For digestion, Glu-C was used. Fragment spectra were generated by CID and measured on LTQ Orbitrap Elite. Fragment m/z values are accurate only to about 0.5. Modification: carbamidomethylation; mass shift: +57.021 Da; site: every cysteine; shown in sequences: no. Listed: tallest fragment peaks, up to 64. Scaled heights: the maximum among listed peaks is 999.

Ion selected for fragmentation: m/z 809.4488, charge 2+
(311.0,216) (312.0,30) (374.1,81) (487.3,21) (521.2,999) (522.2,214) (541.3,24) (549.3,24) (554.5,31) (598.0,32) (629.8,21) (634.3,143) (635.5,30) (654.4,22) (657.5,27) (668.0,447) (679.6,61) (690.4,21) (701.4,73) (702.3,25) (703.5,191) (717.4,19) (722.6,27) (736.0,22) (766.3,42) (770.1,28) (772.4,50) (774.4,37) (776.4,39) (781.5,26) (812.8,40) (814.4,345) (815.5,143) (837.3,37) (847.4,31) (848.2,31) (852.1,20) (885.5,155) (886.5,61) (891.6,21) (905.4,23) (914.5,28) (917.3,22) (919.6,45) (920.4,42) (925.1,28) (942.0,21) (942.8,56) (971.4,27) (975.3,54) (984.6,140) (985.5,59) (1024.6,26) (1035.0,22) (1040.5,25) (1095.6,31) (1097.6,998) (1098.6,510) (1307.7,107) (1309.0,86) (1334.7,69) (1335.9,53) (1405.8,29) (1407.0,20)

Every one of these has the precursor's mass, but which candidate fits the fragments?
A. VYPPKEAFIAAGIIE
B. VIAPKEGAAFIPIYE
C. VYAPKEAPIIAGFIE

Select B (VIAPKEGAAFIPIYE).

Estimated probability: 0.99
Fragment assignments:
y4: 521.2
b11: 1097.6
b11 13C: 1098.6
y12++: 668.0
y2: 311.0
y4 13C: 522.2
y13++: 703.5
y5: 634.3
b10: 984.6
b13: 1307.7
y12: 1334.7
b10 13C: 985.5
y12 13C: 1335.9
b8: 766.3
y5 13C: 635.5
y13: 1405.8
y6: 781.5
y8-H2O: 905.4